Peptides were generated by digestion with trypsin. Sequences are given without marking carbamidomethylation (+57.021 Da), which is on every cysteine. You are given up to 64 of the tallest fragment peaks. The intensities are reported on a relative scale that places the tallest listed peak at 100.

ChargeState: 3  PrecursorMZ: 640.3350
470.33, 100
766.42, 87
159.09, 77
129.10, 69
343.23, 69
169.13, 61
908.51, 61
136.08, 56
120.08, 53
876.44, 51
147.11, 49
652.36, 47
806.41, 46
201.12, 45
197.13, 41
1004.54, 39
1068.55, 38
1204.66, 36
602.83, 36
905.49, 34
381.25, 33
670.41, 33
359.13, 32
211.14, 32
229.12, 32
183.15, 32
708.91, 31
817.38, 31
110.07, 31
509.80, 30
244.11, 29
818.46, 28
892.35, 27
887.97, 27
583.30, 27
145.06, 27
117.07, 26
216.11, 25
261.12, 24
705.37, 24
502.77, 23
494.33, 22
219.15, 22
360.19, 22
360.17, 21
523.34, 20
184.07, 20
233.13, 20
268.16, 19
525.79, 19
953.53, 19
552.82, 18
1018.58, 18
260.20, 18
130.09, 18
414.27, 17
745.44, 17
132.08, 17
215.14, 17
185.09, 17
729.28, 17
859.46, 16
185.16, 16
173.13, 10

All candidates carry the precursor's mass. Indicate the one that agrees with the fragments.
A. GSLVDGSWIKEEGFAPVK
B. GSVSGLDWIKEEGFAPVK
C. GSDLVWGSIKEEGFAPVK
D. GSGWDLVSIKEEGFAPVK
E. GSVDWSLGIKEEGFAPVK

D, i.e. GSGWDLVSIKEEGFAPVK.

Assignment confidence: secure, 99%
Interpreted peaks:
* 147.11 = y1 +K
* 343.23 = y3 +PV
* 414.27 = y4 +A
* 876.44 = y8
* 1004.54 = y9 +K
* 502.77 = y9^2
* 1204.66 = y11 +SI
* 602.83 = y11^2
* 652.36 = y12^2 +V
* 708.91 = y13^2 +L
* 766.42 = y14^2 +D
* 859.46 = y15^2 +W
* 887.97 = y16^2 +G
* 145.06 = b2 +GS
* 129.10 = y1-H2O
* 130.09 = y1-NH3
* 184.07 = b3-H2O
* 117.07 = a2
* 268.16 = internal APV
* 359.13 = internal GWD
* 120.08 = F immonium
* 159.09 = W immonium
Likely co-fragmented peptide: DHLTDM(+15.99)YPILELGTSAK (3+), giving y7 705.37, b6 729.28, y8 818.46, b7 892.35